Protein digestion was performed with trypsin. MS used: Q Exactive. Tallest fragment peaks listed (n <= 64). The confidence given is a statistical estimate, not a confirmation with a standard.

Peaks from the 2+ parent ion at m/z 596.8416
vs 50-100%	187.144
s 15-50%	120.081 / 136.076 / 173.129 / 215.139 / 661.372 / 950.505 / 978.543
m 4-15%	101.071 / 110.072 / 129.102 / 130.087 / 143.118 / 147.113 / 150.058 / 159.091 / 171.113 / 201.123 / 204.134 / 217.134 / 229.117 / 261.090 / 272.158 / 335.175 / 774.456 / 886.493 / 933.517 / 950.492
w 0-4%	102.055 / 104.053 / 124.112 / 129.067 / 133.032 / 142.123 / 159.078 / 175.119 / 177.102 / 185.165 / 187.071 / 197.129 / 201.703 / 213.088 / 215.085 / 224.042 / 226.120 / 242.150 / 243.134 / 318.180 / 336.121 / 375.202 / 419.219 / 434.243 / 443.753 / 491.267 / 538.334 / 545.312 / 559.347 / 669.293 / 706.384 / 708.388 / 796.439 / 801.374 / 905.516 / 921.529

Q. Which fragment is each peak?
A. 147.113 = y1 +K; 204.134 = y2 +G; 335.175 = y3 +M; 434.243 = y4 +V; 491.267 = y5 +G; 661.372 = y7 +GL; 774.456 = y8 +I; 921.529 = y9 +F; 978.543 = y10 +G; 215.139 = b2 +TI; 272.158 = b3 +G; 129.102 = y1-H2O; 130.087 = y1-NH3; 197.129 = b2-H2O; 187.144 = a2; 143.118 = internal IG-CO; 171.113 = internal IG; 318.180 = internal IGF; 375.202 = internal GFIG; 104.053 = immonium M; 120.081 = immonium F

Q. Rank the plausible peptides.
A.
1. TIGFIGLGVMGK [confident]

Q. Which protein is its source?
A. Uncharacterized oxidoreductase YkwC (ykwC, O34948), residues 4 to 15.